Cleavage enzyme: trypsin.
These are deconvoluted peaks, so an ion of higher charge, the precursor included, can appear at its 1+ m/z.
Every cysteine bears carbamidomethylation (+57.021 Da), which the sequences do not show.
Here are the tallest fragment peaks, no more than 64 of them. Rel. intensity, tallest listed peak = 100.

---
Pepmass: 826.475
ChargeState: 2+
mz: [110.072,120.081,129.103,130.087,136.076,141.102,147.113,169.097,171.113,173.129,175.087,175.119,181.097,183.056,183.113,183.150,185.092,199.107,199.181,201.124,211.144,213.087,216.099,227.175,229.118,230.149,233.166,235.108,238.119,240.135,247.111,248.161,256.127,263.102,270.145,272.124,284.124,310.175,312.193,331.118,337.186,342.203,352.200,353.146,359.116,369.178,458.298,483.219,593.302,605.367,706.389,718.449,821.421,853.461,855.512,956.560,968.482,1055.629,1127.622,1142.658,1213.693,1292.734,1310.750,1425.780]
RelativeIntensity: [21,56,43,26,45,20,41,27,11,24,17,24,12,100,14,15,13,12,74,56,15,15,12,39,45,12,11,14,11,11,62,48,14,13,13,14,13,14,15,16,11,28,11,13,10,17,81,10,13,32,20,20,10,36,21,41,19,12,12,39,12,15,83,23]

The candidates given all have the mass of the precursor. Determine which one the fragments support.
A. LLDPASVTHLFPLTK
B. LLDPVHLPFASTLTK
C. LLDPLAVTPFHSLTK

Answer A: LLDPASVTHLFPLTK.

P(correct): 0.99
Peak annotations:
m/z 147.113: y1
m/z 248.161: y2
m/z 458.298: y4
m/z 605.367: y5
m/z 718.449: y6
m/z 855.512: y7
m/z 956.560: y8
m/z 1055.629: y9
m/z 1142.658: y10
m/z 1213.693: y11
m/z 1310.750: y12
m/z 1425.780: y13
m/z 227.175: b2
m/z 342.203: b3
m/z 129.103: y1-H2O
m/z 130.087: y1-NH3
m/z 230.149: y2-H2O
m/z 1292.734: y12-H2O
m/z 199.181: a2
m/z 141.102: internal-PA-CO
m/z 169.097: internal-PA
m/z 173.129: internal-VT-CO
m/z 183.113: internal-VT-H2O
m/z 183.150: internal-PL-CO
m/z 185.092: internal-DP-CO
m/z 201.124: internal-VT
m/z 211.144: internal-PL
m/z 213.087: internal-DP
m/z 229.118: internal-LD
m/z 284.124: internal-DPA
m/z 312.193: internal-PLT
m/z 352.200: internal-THL
m/z 593.302: internal-PASVTH
m/z 110.072: H immonium
m/z 120.081: F immonium